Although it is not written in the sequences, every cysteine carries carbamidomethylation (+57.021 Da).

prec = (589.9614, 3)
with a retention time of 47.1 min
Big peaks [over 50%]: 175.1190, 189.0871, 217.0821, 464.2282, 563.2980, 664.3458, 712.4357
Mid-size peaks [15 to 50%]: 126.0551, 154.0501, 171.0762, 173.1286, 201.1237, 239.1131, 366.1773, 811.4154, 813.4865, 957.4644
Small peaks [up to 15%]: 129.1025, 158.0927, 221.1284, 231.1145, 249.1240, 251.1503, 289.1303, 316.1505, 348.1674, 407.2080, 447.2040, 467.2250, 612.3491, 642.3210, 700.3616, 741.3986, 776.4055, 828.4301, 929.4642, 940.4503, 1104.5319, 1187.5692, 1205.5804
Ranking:
1) SEVLRDQEFTVGTMR [high, 99%]
Formula: C74H122N22O26S; Calculated mass: 1766.8621 Da; Share of listed intensity explained: 72%; Backbone bonds with an ion: 10 of 14; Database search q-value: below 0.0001; Observed mass: 1766.862 Da; Order taken from the database: S1-E2, L4-D6, T13-M14
Explained peaks:
ion	m/z
y1-NH3	158.0927
int TV-CO	173.1286
y1	175.1190
a2	189.0871
int TV	201.1237
b2	217.0821
int FT-CO	221.1284
int FT-H2O	231.1145
int FT	249.1240
y2-NH3	289.1303
b3	316.1505
y3	407.2080
y4-NH3	447.2040
y4	464.2282
y5	563.2980
y6	664.3458
b6	700.3616
y13++	776.4055
y7	811.4154
a8	929.4642
y8	940.4503
b8	957.4644
b9	1104.5319
b10-H2O	1187.5692
b10	1205.5804

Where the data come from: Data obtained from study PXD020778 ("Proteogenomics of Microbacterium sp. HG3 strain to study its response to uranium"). The specimen is from Microbacterium sp. The proteins were cleaved with trypsin. Mass spectrometer used: Q Exactive HF.